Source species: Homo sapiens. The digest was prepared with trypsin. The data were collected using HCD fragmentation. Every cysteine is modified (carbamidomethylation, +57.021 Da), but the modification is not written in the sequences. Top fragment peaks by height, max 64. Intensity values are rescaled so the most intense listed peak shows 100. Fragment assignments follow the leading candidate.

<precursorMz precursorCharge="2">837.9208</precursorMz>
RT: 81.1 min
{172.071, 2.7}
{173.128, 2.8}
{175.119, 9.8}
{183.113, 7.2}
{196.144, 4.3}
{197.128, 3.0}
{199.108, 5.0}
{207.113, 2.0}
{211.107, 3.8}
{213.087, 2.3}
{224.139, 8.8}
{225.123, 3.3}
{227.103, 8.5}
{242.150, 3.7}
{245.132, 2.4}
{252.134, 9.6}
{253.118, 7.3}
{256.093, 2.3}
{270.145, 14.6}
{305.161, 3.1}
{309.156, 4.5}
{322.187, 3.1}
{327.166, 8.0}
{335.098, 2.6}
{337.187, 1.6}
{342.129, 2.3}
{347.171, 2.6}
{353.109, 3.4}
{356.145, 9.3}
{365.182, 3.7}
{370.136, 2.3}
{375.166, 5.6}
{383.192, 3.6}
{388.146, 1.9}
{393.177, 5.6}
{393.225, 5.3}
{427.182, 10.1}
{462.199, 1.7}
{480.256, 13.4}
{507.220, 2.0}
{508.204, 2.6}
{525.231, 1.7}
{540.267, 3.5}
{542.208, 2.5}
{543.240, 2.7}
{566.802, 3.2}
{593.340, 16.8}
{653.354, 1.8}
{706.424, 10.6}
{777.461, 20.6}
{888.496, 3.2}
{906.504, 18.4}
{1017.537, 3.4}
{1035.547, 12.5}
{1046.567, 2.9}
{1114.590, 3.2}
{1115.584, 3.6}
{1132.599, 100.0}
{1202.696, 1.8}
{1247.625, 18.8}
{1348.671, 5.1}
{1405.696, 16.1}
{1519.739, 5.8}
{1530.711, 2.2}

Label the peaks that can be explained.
[(175.119, "y1"), (322.187, "y2"), (393.225, "y3"), (480.256, "y4"), (593.340, "y5"), (706.424, "y6"), (777.461, "y7"), (906.504, "y8"), (1035.547, "y9"), (1132.599, "y10"), (566.802, "y10(2+)"), (1247.625, "y11"), (1348.671, "y12"), (1405.696, "y13"), (1519.739, "y14"), (270.145, "b2"), (327.166, "b3"), (543.240, "b5"), (305.161, "y2-17"), (888.496, "y8-18"), (1017.537, "y9-18"), (1114.590, "y10-18"), (252.134, "b2-18"), (253.118, "b2-17"), (309.156, "b3-18"), (525.231, "b5-18"), (242.150, "a2"), (172.071, "internal-NG"), (199.108, "internal-PE-28"), (213.087, "internal-DP"), (227.103, "internal-PE"), (342.129, "internal-DPE"), (356.145, "internal-PEE"), (388.146, "internal-NGTD"), (427.182, "internal-PEEA"), (540.267, "internal-PEEAI"), (653.354, "internal-PEEAIL"), (1115.584, "y10-18 13C")]

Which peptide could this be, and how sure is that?
[Acetyl]-LNGTDPEEAILSAFR
Probability correct: 99%

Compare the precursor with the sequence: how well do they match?
The expected m/z is 837.9203, making the error +0.6 ppm.

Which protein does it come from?
Myosin regulatory light chain 2, atrial isoform (MYL7, Q01449), residues 98 to 112.